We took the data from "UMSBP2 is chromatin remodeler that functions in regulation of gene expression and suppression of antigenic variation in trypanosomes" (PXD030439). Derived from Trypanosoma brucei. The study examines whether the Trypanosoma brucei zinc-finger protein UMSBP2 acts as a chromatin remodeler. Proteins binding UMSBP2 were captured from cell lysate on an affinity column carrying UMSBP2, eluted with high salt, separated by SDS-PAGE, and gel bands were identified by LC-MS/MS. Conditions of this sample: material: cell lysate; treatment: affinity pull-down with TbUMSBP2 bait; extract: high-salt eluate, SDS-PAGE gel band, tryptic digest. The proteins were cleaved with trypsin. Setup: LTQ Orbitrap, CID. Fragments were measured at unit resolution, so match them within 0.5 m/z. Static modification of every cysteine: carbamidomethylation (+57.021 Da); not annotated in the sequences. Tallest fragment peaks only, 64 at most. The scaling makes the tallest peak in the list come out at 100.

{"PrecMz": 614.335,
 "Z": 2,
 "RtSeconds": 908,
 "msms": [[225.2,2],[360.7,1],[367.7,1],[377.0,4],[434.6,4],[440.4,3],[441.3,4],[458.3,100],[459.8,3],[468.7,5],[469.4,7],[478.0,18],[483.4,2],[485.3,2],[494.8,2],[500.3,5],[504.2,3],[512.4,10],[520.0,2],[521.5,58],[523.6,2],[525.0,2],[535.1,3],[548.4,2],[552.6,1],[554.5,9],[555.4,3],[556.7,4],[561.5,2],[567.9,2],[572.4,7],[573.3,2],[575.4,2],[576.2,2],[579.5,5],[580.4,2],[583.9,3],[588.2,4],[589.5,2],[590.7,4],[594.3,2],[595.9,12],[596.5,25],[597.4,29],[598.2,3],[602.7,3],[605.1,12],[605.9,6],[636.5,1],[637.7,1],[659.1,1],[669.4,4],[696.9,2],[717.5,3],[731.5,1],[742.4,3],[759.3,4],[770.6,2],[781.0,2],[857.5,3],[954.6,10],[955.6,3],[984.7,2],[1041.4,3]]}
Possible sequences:
1) SVSPSTAEPKPK (prob. 99%)
Modifications: none
Theoretical neutral mass: 1226.6507 Da
Share of listed intensity explained: 55%
Backbone bonds with an ion: 6 of 11
Taxon: Trypanosoma brucei
Observed mass: 1226.655 Da
Peaks accounted for: 440.4 b5-H2O, 458.3 b5, 469.4 y4, 478.0 y9^2, 512.4 y10-H2O^2, 521.5 y10^2, 605.1 prec-H2O^2, 669.4 y6, 759.3 b8, 770.6 y7, 857.5 y8, 954.6 y9, 955.6 y9 M+1, 1041.4 y10